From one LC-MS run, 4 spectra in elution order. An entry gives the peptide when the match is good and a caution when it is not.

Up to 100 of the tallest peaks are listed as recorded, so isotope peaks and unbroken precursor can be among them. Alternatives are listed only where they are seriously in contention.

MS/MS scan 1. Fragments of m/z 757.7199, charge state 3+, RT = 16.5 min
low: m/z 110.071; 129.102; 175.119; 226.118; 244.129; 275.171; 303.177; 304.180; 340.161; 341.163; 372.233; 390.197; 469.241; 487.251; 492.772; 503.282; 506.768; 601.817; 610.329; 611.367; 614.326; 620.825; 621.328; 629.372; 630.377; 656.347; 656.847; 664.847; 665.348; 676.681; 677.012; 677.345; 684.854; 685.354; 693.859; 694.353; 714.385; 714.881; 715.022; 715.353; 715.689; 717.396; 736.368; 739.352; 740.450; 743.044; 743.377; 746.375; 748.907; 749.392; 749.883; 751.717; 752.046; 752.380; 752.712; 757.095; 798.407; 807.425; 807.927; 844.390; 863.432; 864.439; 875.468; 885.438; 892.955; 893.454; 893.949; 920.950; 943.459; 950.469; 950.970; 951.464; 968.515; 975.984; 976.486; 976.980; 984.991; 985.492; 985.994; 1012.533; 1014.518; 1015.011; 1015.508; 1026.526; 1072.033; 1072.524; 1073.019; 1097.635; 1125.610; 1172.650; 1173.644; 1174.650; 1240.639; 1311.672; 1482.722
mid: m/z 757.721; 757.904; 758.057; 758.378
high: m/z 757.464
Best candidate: KDKDGNWVTSVRPTTPADQR
How sure: 99%
Alternative assignments: none
Bonds covered: 12 of 19; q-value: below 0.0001
Peak assignments:
* 175.119 = y1
* 226.118 = b2-H2O
* 244.129 = b2
* 303.177 = y2
* 304.180 = y2 M+1
* 469.241 = b4-H2O
* 487.251 = b4
* 614.326 = y11++
* 664.847 = y12++
* 665.348 = y12++ M+1
* 676.681 = y18+++
* 677.012 = y18+++ M+1
* 677.345 = y18+++ M+2
* 684.854 = b12-H2O++
* 685.354 = b12-H2O++ M+1
* 693.859 = b12++
* 714.385 = y13++
* 714.881 = y13++ M+1
* 715.022 = y19+++
* 715.353 = y19+++ M+1
* 715.689 = y19+++ M+2
* 751.717 = precursor-H2O+++
* 752.046 = precursor-NH3+++
* 752.380 = precursor-NH3+++ M+1
* 752.712 = precursor-NH3+++ M+2
* 757.721 = precursor+++
* 758.057 = precursor+++ M+1
* 798.407 = y14-H2O++
* 807.425 = y14++
* 807.927 = y14++ M+1
* 844.390 = b7
* 864.439 = y15++
* 885.438 = y8
* 892.955 = y16++
* 893.454 = y16++ M+1
* 893.949 = y16++ M+2
* 943.459 = b8
* 950.469 = y17++
* 950.970 = y17++ M+1
* 951.464 = y17++ M+2
* 975.984 = b18-H2O++
* 976.486 = b18-NH3++
* 976.980 = b18-NH3++ M+1
* 984.991 = b18++
* 985.492 = b18++ M+1
* 985.994 = b18++ M+2
* 1014.518 = y18++
* 1015.011 = y18++ M+1
* 1015.508 = y18++ M+2
* 1072.033 = y19++
* 1311.672 = y12-NH3

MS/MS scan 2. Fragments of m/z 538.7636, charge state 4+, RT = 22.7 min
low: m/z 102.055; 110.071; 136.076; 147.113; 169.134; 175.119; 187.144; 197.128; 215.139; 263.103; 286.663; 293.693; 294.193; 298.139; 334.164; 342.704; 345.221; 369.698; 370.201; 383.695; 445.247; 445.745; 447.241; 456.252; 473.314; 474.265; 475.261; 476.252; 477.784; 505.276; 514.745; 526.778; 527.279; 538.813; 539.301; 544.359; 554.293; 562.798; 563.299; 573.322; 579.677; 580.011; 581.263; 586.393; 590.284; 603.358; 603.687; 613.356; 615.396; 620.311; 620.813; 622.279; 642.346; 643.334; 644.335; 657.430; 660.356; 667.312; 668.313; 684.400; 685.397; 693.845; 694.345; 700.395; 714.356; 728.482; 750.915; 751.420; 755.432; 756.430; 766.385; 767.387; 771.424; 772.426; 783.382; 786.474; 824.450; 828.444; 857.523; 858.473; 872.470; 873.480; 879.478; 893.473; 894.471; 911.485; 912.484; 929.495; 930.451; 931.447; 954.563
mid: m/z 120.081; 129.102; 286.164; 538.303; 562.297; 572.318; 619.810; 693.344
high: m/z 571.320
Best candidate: GHVNYPHWSTVGLNGGGGGTGK
How sure: 90%
Alternative assignments: none
Bonds covered: 4 of 21; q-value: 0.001
Peak assignments:
* 110.071 = imm. H
* 129.102 = y1-H2O
* 136.076 = imm. Y
* 147.113 = y1
* 476.252 = y6
* 581.263 = b10-H2O++
* 590.284 = y8
* 668.313 = b6
Likely also present: IKEEIAASSLPEAVR (3+), giving y1 175.119, y4 474.265, y5 571.320, b5 613.356, b6 684.400, b7 755.432, y8 858.473, b9 929.495

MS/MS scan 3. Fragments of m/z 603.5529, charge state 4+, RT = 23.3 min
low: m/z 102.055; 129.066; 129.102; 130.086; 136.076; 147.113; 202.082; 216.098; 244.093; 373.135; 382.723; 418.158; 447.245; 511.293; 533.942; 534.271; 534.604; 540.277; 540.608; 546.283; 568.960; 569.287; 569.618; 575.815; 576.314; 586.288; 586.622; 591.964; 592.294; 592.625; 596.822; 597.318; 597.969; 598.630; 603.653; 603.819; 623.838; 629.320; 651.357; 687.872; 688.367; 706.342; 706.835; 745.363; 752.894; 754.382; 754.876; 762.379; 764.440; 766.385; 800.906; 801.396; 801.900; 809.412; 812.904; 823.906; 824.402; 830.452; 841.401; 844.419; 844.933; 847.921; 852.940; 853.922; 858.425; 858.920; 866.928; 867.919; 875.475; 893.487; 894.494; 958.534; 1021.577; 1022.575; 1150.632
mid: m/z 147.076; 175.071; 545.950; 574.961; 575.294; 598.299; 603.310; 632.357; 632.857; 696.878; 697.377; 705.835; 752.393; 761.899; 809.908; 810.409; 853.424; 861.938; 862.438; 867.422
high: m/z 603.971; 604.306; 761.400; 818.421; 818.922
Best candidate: KAATEQASTICDYAQEKGEVIR
How sure: 90%
Alternative assignments: none
Bonds covered: 6 of 21; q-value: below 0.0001
Peak assignments:
* 102.055 = imm. E
* 136.076 = imm. Y
* 596.822 = y10++
* 597.318 = y10++ M+1
* 629.320 = b6
* 705.835 = y12++
* 706.342 = y12++ M+1
* 762.379 = y13++
* 812.904 = y14++
* 847.921 = y15-NH3++
* 958.534 = y8
Likely also present: SSNEELEKELNRYAK (3+), giving y1 147.113, b2 175.071, b4 418.158, y5 651.357, y6 764.440, y7 893.487, y8 1021.577

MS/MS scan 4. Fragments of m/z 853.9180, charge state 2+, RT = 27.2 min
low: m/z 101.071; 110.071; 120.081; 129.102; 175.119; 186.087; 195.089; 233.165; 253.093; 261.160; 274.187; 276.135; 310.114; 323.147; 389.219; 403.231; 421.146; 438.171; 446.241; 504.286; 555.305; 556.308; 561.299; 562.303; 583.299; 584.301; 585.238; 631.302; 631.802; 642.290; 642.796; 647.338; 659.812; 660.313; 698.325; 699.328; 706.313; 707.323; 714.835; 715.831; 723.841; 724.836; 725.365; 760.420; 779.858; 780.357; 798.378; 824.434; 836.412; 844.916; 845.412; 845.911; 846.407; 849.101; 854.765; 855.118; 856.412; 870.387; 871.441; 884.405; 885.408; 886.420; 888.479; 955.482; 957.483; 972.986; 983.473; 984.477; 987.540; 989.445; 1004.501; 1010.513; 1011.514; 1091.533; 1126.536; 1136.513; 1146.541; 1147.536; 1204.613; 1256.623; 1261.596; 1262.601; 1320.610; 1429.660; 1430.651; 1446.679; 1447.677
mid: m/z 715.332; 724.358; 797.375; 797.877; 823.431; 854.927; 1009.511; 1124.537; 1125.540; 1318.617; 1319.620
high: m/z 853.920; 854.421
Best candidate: IFQGHDWVYGTEVR
How sure: 50%
Alternative assignments: LFQGHDWVYGTEVR - 50%
Peak assignments, taking the likeliest candidate:
* 101.071 = imm. Q
* 110.071 = imm. H
* 120.081 = imm. F
* 175.119 = y1
* 186.087 = int(QG)
* 195.089 = int(GH)
* 233.165 = a2
* 253.093 = int(HD)
* 261.160 = b2
* 274.187 = y2
* 276.135 = int(FQ)
* 310.114 = int(GHD)
* 323.147 = int(QGH)
* 389.219 = b3
* 403.231 = y3
* 438.171 = int(QGHD)
* 446.241 = b4
* 555.305 = a5
* 556.308 = a5 M+1
* 561.299 = y5
* 562.303 = y5 M+1
* 583.299 = b5
* 584.301 = b5 M+1
* 631.302 = y10++
* 631.802 = y10++ M+1
* 659.812 = y11++
* 660.313 = y11++ M+1
* 698.325 = b6
* 699.328 = b6 M+1
* 714.835 = y12-H2O++
* 715.332 = y12-NH3++
* 715.831 = y12-NH3++ M+1
* 723.841 = y12++
* 724.358 = y6
* 725.365 = y6 M+1
* 797.375 = y13++
* 797.877 = y13++ M+1
* 798.378 = y13++ M+2
* 823.431 = y7
* 824.434 = y7 M+1
* 844.916 = precursor-H2O++
* 845.412 = precursor-NH3++
* 845.911 = precursor-NH3++ M+1
* 846.407 = precursor-NH3++ M+2
* 853.920 = precursor++
* 854.421 = precursor++ M+1
* 854.927 = precursor++ M+2
* 856.412 = a7
* 884.405 = b7
* 885.408 = b7 M+1
* 955.482 = a8
* 983.473 = b8
* 984.477 = b8 M+1
* 1009.511 = y8
* 1010.513 = y8 M+1
* 1011.514 = y8 M+2
* 1124.537 = y9
* 1125.540 = y9 M+1
* 1126.536 = y9 M+2
* 1146.541 = b9
* 1147.536 = b9 M+1
* 1261.596 = y10
* 1262.601 = y10 M+1
* 1318.617 = y11
* 1319.620 = y11 M+1
* 1429.660 = y12-NH3
* 1430.651 = y12-NH3 M+1
* 1446.679 = y12
* 1447.677 = y12 M+1

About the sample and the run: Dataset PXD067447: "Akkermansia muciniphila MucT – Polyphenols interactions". This one is from Akkermansia muciniphila ATCC BAA-835. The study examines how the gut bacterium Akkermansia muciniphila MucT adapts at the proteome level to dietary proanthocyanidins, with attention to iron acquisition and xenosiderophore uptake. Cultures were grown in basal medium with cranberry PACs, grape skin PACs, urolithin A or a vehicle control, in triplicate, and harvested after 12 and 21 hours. Recorded for this sample: strain: MucT (ATCC BAA-835); material: cells; medium: basal medium; treatment: vehicle control; time: 21 h. The proteins had been digested by trypsin. The instrument in this experiment was Orbitrap Exploris 480; ions were fragmented by HCD.